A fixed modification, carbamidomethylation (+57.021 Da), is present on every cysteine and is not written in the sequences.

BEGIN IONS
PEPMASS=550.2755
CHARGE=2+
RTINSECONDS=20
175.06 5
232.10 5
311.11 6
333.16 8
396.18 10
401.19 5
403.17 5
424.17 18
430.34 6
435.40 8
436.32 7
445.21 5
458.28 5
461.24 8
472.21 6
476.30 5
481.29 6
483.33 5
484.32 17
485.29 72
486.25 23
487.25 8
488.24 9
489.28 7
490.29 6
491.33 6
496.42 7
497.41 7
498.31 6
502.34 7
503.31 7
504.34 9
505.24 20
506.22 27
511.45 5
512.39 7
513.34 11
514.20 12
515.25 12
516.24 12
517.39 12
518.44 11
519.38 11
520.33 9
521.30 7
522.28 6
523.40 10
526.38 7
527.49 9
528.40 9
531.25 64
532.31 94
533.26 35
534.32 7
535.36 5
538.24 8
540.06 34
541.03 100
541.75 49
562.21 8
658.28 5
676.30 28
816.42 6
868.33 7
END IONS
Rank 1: (pyro)-QQAINTQTGR, probability 0.99
Mods: cyclisation to pyroglutamate on the N-terminus | Monoisotopic mass: 1098.5418 Da | Error: -4.9 ppm | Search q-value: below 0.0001 | Neutral mass: 1098.536 Da | Stretches of unproven order: Q1-A3
What each peak is:
175.06	y1
232.10	y2
333.16	y3
461.24	y4
562.21	y5
676.30	y6
311.11	b3
424.17	b4
538.24	b5
868.33	b8
658.28	y6-H2O
396.18	a4
541.03	prec-H2O^2+

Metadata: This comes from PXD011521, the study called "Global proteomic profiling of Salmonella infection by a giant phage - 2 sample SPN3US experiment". Proteins were digested with trypsin. The peptides were measured on LTQ Orbitrap Velos. Fragment masses are of low resolution, good to about 0.5 m/z.